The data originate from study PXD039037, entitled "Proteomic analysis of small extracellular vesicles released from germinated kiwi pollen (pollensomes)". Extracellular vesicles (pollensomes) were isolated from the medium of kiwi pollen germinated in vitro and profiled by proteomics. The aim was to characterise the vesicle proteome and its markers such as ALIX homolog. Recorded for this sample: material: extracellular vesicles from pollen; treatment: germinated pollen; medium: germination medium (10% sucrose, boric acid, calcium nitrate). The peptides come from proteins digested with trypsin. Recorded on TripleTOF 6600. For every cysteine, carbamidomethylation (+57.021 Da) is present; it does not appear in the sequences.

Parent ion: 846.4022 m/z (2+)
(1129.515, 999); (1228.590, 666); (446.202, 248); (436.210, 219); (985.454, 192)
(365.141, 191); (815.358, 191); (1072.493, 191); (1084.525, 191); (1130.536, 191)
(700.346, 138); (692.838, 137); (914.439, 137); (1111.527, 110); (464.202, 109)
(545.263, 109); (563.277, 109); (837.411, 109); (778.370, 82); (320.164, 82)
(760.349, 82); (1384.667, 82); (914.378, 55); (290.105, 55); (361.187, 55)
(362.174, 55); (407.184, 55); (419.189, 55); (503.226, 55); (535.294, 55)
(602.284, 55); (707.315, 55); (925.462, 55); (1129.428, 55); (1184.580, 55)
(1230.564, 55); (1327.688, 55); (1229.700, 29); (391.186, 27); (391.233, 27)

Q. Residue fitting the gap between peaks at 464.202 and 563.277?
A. Measured gap 99.075 versus residue mass 99.068: a match to valine (V).

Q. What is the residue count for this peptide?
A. Its length is 17 residues.

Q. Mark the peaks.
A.
361.187: y(3)
365.141: b(4)
446.202: b(5)-H2O
464.202: b(5)
545.263: b(6)-H2O
563.277: b(6)
602.284: b(7)-H2O
692.838: y(14)++
700.346: y(6)
760.349: b(9)-H2O
778.370: b(9)
815.358: y(7)
914.439: y(8)
985.454: y(9)
1072.493: y(10)
1111.527: y(11)-H2O
1129.515: y(11)
1228.590: y(12)
1230.564: b(13)
1384.667: y(14)

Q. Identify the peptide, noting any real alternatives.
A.
1) GSYGVVGSAVDTHTGER (high, 99%)